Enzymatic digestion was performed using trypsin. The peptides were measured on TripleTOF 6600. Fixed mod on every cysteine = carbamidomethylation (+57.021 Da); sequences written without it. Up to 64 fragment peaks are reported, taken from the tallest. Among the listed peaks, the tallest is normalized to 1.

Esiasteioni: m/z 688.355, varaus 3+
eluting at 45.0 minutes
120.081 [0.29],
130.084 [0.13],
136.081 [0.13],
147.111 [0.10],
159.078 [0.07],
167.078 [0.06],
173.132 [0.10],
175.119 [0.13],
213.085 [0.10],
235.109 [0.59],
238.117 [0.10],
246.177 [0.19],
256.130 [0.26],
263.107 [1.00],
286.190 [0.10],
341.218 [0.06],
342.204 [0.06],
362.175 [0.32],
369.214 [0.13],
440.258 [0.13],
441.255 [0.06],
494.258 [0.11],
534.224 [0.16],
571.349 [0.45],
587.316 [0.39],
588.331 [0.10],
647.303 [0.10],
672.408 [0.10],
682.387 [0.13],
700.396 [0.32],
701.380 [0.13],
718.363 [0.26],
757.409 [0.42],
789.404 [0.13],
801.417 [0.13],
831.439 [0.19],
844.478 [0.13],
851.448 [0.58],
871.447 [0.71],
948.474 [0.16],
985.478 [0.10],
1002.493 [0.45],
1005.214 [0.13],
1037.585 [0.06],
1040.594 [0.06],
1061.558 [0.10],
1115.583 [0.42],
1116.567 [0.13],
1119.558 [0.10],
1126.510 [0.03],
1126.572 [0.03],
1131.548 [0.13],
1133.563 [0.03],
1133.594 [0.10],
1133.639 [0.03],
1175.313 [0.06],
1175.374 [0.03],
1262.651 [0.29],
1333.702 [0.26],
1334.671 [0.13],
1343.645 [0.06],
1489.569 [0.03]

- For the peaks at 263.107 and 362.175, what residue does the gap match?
  The observed gap, 99.068, agrees with the residue mass of valine (V), 99.068.

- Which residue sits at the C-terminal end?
  Lysine, K.

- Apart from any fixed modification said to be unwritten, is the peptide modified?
  No modification to report.

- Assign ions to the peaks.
  120.081 [Imm-F] | 130.084 [y1-NH3+] | 147.111 [y1+] | 159.078 [int(SA)] | 235.109 [a2+] | 238.117 [int(PSA-H2O)] | 246.177 [y2+] | 256.130 [int(PSA)] | 263.107 [b2+] | 362.175 [b3+] | 369.214 [int(PSAL)] | 571.349 [y5+] | 587.316 [int(PSALAF)] | 682.387 [y6-H2O+] | 700.396 [y6+] | 757.409 [y7+] | 801.417 [b8+] | 851.448 [y16++] | 871.447 [y8+] | 948.474 [b9+] | 985.478 [y9-NH3+] | 1002.493 [y9+] | 1061.558 [b10+] | 1115.583 [y10+] | 1262.651 [y11+] | 1333.702 [y12+]

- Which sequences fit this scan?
  1. DFVPSALAFLMNGEPDIVK | almost certain

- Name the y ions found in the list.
  y1, y2, y5, y6, y7, y8, y9, y10, y11, y12 and y16.

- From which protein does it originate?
  Alkaline/neutral invertase (CEY00_Acc11463, A0A2R6R2D4), residues 129 to 147; number of other genes with the same peptide: 2.